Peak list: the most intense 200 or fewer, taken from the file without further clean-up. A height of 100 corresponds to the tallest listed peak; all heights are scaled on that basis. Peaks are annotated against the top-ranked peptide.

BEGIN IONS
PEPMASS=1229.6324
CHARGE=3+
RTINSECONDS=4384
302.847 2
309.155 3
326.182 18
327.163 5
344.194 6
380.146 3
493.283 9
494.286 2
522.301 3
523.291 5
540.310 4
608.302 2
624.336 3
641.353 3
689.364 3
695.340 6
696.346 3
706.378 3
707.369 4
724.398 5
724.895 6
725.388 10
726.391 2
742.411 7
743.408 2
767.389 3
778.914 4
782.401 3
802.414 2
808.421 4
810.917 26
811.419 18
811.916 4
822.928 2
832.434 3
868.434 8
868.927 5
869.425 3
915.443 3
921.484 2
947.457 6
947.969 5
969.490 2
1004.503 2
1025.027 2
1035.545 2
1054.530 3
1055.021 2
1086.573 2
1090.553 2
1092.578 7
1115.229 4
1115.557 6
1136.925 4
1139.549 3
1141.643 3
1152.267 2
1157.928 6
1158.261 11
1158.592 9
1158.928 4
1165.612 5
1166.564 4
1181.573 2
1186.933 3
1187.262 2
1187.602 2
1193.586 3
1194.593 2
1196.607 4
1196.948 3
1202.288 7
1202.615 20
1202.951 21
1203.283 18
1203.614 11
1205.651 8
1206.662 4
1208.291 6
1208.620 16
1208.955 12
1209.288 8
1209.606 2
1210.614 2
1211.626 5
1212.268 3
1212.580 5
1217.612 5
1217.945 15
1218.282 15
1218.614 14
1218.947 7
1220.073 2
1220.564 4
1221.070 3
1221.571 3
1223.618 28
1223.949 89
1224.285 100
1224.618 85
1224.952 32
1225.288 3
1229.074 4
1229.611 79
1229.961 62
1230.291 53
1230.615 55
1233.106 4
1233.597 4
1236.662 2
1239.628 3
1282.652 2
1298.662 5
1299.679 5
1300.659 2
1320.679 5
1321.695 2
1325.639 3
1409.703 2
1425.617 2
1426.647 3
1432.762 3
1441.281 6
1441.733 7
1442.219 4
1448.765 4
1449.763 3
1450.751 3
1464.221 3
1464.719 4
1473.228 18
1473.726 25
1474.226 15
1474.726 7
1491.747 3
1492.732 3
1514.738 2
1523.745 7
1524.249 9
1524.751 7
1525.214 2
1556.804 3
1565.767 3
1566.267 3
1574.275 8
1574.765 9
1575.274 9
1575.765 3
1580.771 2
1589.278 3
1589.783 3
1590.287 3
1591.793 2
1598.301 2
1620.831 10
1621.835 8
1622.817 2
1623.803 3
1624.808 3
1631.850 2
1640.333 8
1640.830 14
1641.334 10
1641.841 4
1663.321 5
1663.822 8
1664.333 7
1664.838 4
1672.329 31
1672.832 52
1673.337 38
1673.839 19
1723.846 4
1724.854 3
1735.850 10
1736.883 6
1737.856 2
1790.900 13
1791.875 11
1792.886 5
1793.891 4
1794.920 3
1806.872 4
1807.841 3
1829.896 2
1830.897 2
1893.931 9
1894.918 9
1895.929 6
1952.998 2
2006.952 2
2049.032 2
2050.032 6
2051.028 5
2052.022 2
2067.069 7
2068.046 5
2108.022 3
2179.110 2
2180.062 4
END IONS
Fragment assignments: p-NH3 3+ isotope 1224.285 | p-NH3 3+ 1223.949 | p-NH3 3+ 2nd isotope 1224.618 | y32 2+ isotope 1672.832 | y32 2+ 2nd isotope 1673.337 | p-NH3 3+ 3rd isotope 1224.952 | y32 2+ 1672.329 | p-H2O 3+ 1223.618 | y15 2+ 810.917 | y28 2+ isotope 1473.726 | y32 2+ 3rd isotope 1673.839 | y15 2+ isotope 811.419 | b3-H2O 326.182 | y28 2+ 1473.228 | p-CH4SO 3+ isotope 1208.620 | y28 2+ 2nd isotope 1474.226 | p-CH4SO 3+ 2nd isotope 1208.955 | y33 3+ isotope 1158.261 | b7-NH3 725.388 | y16 1735.850 | y15 1620.831 | y18 1893.931 | y33 3+ 2nd isotope 1158.592 | y4 493.283 | y30 2+ 2nd isotope 1575.274 | y29 2+ isotope 1524.249 | y30 2+ isotope 1574.765 | y32-H2O 2+ isotope 1663.822 | y16 2+ 868.434 | y30 2+ 1574.275 | y15 isotope 1621.835 | y11 1205.651 | p-CH4SO 3+ 3rd isotope 1209.288 | y28 2+ 3rd isotope 1474.726 | y29 2+ 2nd isotope 1524.751 | y29 2+ 1523.745 | y10 1092.578 | b20 2067.069 | b7 742.411 | y32-H2O 2+ 2nd isotope 1664.333 | y32 3+ isotope 1115.557 | p-CH4SO 3+ 1208.291 | y6 695.340 | y13 2+ 724.895 | y33 3+ 1157.928 | b20-NH3 2050.032 | b3 344.194 | y18 2+ 947.457 | b5-NH3 523.291 | b7-H2O 724.398 | b3-NH3 327.163 | y12 1320.679 | y32-H2O 2+ 1663.321 | b20-NH3 isotope 2051.028 | y11 isotope 1206.662 | y7 808.421 | b24-NH3 2+ isotope 1233.597 | y15-CH4SO 2+ 778.914 | y28-H2O 2+ isotope 1464.719 | y15 2+ 2nd isotope 811.916 | y13 1448.765 | y32 3+ 1115.229 | y32-H2O 2+ 3rd isotope 1664.838 | y33 3+ 3rd isotope 1158.928 | y17 1806.872 | b24-NH3 2+ 1233.106 | b5 540.310 | b14-NH3 1491.747 | b16-NH3 2+ 832.434 | y6 isotope 696.346 | b6 641.353 | y30-NH3 2+ isotope 1566.267 | y20 2108.022 | b5-H2O 522.301 | y14 2+ 782.401 | b31-NH3 2+ 1589.278 | y30-NH3 2+ 1565.767 | y30 2+ 3rd isotope 1575.765 | b32-NH3 2+ 1624.808 | b31-NH3 2+ isotope 1589.783 | b11-NH3 1193.586 | b31-NH3 2+ 2nd isotope 1590.287 | b6-NH3 624.336 | y28-H2O 2+ 1464.221 | y20 2+ 1054.530 | y13 isotope 1449.763 | y31 2+ 1623.803 | b20-H2O 2+ 1025.027 | b11 1210.614 | b7-NH3 isotope 726.391 | y21 2179.110 | y5 608.302 | b20-H2O 2049.032 | b20-NH3 2nd isotope 2052.022 | y15-NH3 2+ 802.414 | y9 1035.545 | b11-NH3 isotope 1194.593 | y29-H2O 2+ 1514.738 | b7 isotope 743.408 | y4 isotope 494.286 | b13 1409.703
Suggested sequence: QSKPVTTPEEIAQVATISAN(+0.98)GDKDIGNIISDAM(+15.99)KK [99%]
Mods: deamidation on N20 and oxidation on M33
Calculated mass: 3685.8720 Da
Mass error: +0.9 ppm
Cleavages seen: 24 of 34
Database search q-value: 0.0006
Protein match: 60 kDa heat shock protein, mitochondrial (Hspd1, P63038)
Measured neutral mass: 3685.875 Da
Residues whose order the peaks leave open: Q1-S2, P8-I11, A12-Q13, T16-I17, N27-I28, A32-K35

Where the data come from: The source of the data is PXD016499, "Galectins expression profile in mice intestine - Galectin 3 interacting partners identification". Organism(s): Mus musculus. Conditions of this sample: strain: C57BL/6; material: jejunum enterocytes. Digestion was done with trypsin. Method used for fragmentation: HCD.